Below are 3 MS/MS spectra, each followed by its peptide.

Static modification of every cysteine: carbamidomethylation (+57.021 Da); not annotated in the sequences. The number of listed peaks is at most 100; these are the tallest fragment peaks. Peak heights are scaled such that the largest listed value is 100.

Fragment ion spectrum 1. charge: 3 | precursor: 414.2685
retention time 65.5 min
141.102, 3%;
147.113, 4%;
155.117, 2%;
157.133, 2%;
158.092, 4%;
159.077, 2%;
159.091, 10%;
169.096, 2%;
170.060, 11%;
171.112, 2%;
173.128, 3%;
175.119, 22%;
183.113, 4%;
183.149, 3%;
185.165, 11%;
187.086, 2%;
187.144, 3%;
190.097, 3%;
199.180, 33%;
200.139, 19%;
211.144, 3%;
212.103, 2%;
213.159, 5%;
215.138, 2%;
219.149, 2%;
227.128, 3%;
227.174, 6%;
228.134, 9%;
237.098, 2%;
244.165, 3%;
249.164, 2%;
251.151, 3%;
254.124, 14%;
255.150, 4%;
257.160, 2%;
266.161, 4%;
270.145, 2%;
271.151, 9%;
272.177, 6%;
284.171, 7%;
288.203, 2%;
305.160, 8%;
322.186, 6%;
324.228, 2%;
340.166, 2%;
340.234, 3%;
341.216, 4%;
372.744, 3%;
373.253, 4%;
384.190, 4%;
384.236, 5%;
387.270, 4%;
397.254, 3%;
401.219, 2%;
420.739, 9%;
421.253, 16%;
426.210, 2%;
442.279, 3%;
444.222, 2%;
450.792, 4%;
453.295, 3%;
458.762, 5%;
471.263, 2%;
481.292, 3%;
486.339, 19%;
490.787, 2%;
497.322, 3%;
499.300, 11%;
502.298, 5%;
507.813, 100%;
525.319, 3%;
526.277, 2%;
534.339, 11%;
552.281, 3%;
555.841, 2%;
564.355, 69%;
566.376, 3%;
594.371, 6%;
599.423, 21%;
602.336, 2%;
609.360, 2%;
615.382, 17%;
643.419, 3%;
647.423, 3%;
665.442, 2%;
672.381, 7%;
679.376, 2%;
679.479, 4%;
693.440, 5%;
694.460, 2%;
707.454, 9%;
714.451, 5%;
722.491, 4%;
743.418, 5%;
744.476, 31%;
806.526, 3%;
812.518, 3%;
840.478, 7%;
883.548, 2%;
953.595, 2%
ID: LINRPIIVFR (99%)
Precursor error: +1.7 ppm; Measured neutral mass: 1239.784 Da
Fragment ions: y1-NH3 at 158.092 | y1 at 175.119 | internal-PI-CO at 183.149 | internal-IV-CO at 185.165 | a2 at 199.180 | internal-IN-CO at 200.139 | internal-PI at 211.144 | internal-IV at 213.159 | b2 at 227.174 | internal-IN at 228.134 | b4++ at 249.164 | internal-NR at 271.151 | y2-NH3 at 305.160 | y2 at 322.186 | internal-PII at 324.228 | b3 at 341.216 | y6++ at 372.744 | internal-INR at 384.236 | y3 at 421.253 | y7-NH3++ at 442.279 | y7++ at 450.792 | b4 at 497.322 | y8-NH3++ at 499.300 | y8++ at 507.813 | y4 at 534.339 | y9-NH3++ at 555.841 | y9++ at 564.355 | a5 at 566.376 | b5 at 594.371 | y5 at 647.423 | b6 at 707.454 | y6 at 744.476 | y7-NH3 at 883.548

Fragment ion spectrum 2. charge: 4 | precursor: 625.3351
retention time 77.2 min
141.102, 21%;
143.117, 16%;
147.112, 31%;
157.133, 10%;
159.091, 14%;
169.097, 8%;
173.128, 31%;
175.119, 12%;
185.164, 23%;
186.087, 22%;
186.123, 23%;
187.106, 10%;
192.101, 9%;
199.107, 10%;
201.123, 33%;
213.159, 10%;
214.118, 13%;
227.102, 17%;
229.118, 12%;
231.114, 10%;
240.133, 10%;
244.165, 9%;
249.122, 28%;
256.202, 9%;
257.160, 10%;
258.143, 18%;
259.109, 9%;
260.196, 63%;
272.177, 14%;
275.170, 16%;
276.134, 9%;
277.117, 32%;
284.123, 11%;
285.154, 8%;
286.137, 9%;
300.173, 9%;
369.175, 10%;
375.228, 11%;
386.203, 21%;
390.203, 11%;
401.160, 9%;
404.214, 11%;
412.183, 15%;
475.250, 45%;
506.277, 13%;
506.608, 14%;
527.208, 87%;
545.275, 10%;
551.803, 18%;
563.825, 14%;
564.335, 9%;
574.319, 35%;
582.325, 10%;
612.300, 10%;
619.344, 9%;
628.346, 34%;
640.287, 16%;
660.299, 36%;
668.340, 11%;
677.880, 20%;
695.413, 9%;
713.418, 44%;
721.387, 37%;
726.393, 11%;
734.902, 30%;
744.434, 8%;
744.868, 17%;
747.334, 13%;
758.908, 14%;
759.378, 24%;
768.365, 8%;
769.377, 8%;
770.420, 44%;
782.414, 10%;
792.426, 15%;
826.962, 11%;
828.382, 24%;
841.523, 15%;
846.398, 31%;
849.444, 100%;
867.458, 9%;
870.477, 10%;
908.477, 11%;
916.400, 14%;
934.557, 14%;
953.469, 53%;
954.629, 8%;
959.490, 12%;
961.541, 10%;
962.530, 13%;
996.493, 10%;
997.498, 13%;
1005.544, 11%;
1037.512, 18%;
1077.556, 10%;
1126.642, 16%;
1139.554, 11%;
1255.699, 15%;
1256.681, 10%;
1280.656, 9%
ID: MKGEVDVSLANVEGDLKGPALDIK (99%)
Precursor error: +0.6 ppm; Measured neutral mass: 2497.311 Da
Fragment ions: y1 at 147.112 | y2 at 260.196 | internal-ANV at 285.154 | internal-GEV at 286.137 | internal-SLAN at 386.203 | b5 at 545.275 | y11++ at 563.825 | y12-H2O++ at 619.344 | y12++ at 628.346 | b6 at 660.299 | y13++ at 677.880 | y7-H2O at 695.413 | y7 at 713.418 | y14-NH3++ at 726.393 | y14++ at 734.902 | y15++ at 770.420 | y16++ at 826.962 | b8-H2O at 828.382 | b8 at 846.398 | y17++ at 870.477 | b9 at 959.490 | b20-NH3++ at 997.498 | y11 at 1126.642

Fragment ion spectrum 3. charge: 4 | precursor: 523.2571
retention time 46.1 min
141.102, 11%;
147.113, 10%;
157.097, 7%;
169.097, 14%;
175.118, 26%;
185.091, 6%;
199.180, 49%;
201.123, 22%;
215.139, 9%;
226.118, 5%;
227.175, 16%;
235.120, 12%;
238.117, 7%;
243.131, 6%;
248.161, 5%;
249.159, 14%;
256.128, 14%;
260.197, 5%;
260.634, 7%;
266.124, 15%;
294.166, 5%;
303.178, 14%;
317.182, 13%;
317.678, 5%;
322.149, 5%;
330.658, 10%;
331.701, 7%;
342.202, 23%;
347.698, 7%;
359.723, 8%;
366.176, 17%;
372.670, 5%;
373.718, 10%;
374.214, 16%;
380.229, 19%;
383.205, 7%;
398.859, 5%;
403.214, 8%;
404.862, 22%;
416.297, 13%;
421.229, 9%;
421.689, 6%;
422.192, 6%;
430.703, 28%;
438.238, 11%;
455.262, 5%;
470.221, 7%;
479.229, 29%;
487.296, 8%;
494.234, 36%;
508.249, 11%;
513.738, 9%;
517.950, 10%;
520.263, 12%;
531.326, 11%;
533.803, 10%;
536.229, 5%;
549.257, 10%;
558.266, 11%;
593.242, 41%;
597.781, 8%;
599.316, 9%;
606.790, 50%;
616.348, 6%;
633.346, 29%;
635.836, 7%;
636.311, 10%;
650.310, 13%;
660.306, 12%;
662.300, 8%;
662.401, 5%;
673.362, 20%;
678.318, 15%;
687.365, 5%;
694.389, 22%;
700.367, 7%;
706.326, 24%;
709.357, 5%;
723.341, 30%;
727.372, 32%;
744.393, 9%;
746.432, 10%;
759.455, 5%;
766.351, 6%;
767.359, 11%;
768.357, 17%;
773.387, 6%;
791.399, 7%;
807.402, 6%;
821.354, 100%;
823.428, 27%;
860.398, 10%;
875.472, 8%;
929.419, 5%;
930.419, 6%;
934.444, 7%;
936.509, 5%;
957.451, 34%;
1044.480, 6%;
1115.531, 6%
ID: DLHQPSLSPASPHSQGFER (99%)
Precursor error: +0.8 ppm; Measured neutral mass: 2088.999 Da
Fragment ions: y1 at 175.118 | a2 at 201.123 | y3++ at 226.118 | internal-SPA-H2O at 238.117 | internal-SPA at 256.128 | internal-SPH at 322.149 | b6-H2O++ at 330.658 | b3 at 366.176 | y11+++ at 404.862 | y7-NH3++ at 422.192 | y7++ at 430.703 | y8-H2O++ at 470.221 | y8++ at 479.229 | b4 at 494.234 | y4 at 508.249 | y9-H2O++ at 513.738 | y10-H2O++ at 549.257 | y10++ at 558.266 | y11-H2O++ at 597.781 | y11++ at 606.790 | y5 at 636.311 | y12++ at 650.310 | b6-H2O at 660.306 | b6 at 678.318 | y6 at 723.341 | b7-H2O at 773.387 | b7 at 791.399 | y7 at 860.398 | y8 at 957.451 | y9 at 1044.480
Likely interfering peptide: HRPELIEYDKLR [z=3] - b2 at 294.166 | y3 at 416.297 | b4 at 520.263 | y4 at 531.326 | b5 at 633.346 | y5 at 694.389 | b6 at 746.432 | y6 at 823.428 | b7 at 875.472 | y7 at 936.509

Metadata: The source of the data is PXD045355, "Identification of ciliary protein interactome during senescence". Biological source: Homo sapiens. The study asks how the ciliary protein FBF1 moves from the ciliary base to the nucleus during senescence in stressed renal epithelial cells. BirA-based proximity labelling with FBF1 as bait (compared with BirA alone) was done in unirradiated cells and 10 days after ionizing radiation. APEX2 proximity labelling with CENEXIN1 (ODF2) as bait (compared with APEX2 alone) identified further interactors. Conditions of this sample: strain: RPTEC/TERT1; material: renal proximal tubular epithelial cells; genotype: APEX2 only; extract: streptavidin enrichment of biotinylated proteins. The digest was prepared with trypsin. MS instrument: Q Exactive.